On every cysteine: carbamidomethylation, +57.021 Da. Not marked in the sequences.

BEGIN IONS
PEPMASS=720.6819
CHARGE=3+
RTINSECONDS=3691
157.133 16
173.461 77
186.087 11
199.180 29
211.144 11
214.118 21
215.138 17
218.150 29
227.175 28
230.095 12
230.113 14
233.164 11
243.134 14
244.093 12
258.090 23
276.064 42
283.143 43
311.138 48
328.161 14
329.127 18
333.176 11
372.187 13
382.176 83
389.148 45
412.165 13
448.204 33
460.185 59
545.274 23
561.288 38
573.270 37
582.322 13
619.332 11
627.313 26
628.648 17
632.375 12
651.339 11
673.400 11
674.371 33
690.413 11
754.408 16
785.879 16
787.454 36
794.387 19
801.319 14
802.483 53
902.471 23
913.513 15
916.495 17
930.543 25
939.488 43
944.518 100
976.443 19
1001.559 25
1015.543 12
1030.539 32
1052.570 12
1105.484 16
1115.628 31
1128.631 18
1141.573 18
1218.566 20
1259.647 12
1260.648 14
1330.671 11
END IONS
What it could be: unidentified
Precursor neutral mass: 2159.024 Da

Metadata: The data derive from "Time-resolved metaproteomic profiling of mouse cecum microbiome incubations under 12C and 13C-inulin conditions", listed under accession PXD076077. Protease: trypsin. The instrument in this experiment was Orbitrap Fusion; ions were fragmented by HCD.